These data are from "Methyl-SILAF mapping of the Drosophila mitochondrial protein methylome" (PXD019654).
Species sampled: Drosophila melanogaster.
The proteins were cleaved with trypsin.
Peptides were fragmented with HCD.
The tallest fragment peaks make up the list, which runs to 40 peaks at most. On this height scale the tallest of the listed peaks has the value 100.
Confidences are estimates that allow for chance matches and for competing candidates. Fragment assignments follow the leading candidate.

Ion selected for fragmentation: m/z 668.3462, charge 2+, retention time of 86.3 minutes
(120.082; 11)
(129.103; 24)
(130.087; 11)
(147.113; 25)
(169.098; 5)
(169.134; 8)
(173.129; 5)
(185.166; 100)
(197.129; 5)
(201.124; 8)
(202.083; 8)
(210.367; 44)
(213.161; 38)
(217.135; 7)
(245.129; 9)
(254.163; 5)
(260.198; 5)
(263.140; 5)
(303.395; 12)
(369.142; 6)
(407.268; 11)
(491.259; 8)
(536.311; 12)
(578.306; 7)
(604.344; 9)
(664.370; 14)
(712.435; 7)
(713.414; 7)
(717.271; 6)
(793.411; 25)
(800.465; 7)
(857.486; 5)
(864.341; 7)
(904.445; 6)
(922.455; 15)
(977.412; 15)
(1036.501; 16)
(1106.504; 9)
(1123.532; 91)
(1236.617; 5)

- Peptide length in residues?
  Peptide length = 11 residues.

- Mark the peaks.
  120.082 (immonium F) | 129.103 (y1-H2O) | 130.087 (y1-NH3) | 147.113 (y1) | 173.129 (int(LS-CO)) | 185.166 (a2) | 201.124 (int(LS)) | 202.083 (int(SN)) | 213.161 (b2) | 260.198 (y2) | 407.268 (y3) | 536.311 (y4) | 664.370 (y5) | 793.411 (y6) | 904.445 (y7-H2O) | 922.455 (y7) | 1036.501 (y8) | 1106.504 (y9-NH3) | 1123.532 (y9) | 1236.617 (y10)

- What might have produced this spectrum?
  VLSNEEQEFIK (high, 99%)

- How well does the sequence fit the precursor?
  We calculate m/z 668.3432, so the error is +4.5 ppm.